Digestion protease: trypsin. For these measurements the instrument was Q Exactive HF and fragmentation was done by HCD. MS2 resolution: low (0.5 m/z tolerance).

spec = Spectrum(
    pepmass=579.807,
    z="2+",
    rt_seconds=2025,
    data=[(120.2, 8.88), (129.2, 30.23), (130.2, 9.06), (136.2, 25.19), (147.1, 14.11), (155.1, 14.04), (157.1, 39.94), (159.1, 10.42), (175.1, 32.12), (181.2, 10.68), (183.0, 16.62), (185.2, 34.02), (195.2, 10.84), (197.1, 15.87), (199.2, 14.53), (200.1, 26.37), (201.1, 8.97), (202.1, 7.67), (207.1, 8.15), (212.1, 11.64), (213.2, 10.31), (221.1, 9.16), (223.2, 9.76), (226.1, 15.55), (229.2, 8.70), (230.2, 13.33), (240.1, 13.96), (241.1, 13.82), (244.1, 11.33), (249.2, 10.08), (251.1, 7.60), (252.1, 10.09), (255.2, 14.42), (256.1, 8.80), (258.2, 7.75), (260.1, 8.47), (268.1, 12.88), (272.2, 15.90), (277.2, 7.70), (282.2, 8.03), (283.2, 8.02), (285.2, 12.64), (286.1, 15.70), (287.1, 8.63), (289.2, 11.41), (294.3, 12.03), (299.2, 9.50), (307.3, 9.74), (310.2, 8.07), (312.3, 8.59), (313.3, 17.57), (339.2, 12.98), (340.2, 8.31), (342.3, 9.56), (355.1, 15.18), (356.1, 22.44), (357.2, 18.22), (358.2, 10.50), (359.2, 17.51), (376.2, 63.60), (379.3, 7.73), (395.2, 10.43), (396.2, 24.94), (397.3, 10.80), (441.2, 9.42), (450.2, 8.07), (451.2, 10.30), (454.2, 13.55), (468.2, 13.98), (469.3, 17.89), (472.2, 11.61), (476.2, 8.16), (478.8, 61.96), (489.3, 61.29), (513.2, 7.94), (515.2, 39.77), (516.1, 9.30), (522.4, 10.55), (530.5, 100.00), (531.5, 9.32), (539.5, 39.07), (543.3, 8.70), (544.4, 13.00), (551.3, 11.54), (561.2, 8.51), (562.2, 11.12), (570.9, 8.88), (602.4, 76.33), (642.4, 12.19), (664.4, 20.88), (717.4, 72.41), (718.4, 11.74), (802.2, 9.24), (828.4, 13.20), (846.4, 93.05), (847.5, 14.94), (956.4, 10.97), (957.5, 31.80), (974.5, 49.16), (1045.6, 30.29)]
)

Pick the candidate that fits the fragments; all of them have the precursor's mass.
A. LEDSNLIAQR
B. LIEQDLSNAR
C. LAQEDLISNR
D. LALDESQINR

C fits best.

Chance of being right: 99%
Interpreted peaks:
mz,ion
175.1,y1
289.2,y2
376.2,y3
489.3,y4
602.4,y5
717.4,y6
846.4,y7
974.5,y8
1045.6,y9
185.2,b2
313.3,b3
272.2,y2-17
828.4,y7-18
285.2,a3
157.1,a2 or y1-18
359.2,y6^2 or y3-17
570.9,p-18^2
718.4,y6 isotope
847.5,y7 isotope